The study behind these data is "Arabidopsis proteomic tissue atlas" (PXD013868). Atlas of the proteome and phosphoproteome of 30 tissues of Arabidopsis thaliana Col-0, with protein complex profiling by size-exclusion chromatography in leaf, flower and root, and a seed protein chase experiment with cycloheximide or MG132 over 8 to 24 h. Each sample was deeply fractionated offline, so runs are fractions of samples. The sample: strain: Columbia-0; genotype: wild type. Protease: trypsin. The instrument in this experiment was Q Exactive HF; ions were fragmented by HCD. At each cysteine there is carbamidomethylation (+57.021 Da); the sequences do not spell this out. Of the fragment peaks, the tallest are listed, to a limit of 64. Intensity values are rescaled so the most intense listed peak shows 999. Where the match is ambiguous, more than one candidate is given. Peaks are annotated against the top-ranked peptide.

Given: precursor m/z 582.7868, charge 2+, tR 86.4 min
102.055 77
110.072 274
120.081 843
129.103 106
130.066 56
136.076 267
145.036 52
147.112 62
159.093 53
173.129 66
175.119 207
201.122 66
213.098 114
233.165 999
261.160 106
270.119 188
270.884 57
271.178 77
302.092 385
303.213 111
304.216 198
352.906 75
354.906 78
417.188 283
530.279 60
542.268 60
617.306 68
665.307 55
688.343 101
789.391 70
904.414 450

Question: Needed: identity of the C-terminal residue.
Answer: G, that is, glycine.

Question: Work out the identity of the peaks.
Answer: 213.098: y2+ | 270.119: y3+ | 417.188: y4+ | 530.279: y5+ | 617.306: y6+ | 688.343: y7+ | 789.391: y8+ | 904.414: y9+ | 261.160: b2+ | 233.165: a2+ | 173.129: int. SI-CO | 201.122: int. SI | 110.072: H immonium | 120.081: F immonium

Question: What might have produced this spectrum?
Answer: FIDTASIFGHG (confident)

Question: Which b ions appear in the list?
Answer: b2.

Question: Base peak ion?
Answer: m/z 233.165, ion a2+, the first 2 residues (FI), charge 1+, minus CO.